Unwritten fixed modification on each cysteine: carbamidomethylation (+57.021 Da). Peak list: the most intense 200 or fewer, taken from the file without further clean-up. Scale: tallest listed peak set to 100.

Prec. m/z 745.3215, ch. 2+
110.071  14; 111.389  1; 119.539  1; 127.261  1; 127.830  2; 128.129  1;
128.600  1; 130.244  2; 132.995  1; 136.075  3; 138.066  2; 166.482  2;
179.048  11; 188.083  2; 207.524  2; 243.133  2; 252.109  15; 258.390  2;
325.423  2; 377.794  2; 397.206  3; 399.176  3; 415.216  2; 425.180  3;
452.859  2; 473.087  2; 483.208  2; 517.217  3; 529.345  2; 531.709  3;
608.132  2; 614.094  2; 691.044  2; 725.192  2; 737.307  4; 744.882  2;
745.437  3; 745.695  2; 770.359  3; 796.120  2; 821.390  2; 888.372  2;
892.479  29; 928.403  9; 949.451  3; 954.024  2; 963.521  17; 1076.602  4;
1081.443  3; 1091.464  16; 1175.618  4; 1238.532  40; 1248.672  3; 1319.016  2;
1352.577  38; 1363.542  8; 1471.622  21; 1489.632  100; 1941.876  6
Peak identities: 928.403 (y7), 1091.464 (y8), 1238.532 (y9), 1352.577 (y10), 252.109 (b2), 399.176 (b3), 1489.632 (prec), 425.180 (internal NFY), 110.071 (immonium H), 136.075 (immonium Y)
Candidate: HNFYFMEMNTR [90%]
Modified residues: none; Chemical formula: C66H92N18O18S2; Monoisotopic mass: 1488.6278 Da; Cleavages seen: 4 of 10; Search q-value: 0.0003; From protein: Methylcrotonoyl-CoA carboxylase subunit alpha, mitochondrial (Mccc1, Q99MR8); Residues: 325-335; Species: Mus musculus; Stretches of unproven order: F5-R11

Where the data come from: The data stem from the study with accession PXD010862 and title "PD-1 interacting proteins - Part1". The sample was obtained from Mus musculus. Digest: trypsin. MS used: Orbitrap Fusion Lumos. Processing: isotope clusters collapsed and converted to charge 1; other peaks left as measured.